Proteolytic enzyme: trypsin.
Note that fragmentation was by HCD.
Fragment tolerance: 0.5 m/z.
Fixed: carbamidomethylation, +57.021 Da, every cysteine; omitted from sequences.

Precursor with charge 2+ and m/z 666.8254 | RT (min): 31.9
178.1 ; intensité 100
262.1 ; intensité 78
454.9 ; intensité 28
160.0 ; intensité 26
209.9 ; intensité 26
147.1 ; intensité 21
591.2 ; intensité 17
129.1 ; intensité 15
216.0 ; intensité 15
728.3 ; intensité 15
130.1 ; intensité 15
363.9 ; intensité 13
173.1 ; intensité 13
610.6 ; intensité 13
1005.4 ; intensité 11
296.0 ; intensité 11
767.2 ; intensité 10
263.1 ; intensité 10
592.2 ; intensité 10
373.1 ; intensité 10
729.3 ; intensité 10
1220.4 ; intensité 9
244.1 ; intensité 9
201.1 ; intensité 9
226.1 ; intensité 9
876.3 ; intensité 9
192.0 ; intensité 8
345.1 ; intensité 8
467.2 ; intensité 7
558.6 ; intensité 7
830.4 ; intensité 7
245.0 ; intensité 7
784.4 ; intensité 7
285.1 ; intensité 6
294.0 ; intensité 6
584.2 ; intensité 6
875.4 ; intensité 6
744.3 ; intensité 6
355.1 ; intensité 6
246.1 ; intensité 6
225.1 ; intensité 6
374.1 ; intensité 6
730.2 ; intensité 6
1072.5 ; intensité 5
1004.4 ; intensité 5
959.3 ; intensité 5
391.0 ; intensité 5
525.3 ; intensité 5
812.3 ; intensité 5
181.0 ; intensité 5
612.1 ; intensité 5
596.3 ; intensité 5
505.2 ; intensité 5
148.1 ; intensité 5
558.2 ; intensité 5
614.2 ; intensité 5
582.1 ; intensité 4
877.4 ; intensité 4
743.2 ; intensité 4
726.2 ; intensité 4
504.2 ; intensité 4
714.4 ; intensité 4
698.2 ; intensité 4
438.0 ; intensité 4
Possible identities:
- LSQEFHSLEDK: 0.99
Mods: none; Elemental formula: C58H89N15O21; Calculated monoisotopic mass: 1331.6357 Da; Cleavages seen: 9 of 10; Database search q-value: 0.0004; Neutral mass: 1331.636 Da; Stretches of unproven order: L1-S2
Peak annotations: y1 147.1, y2 262.1, y3 391.0, y4 504.2, y5 591.2, y5^2 296.0, y6 728.3, y7 875.4, y8 1004.4, b2 201.1, y1-H2O 129.1, y2-H2O 244.1, y3-H2O 373.1, b7-NH3 812.3, a2 173.1, a6 714.4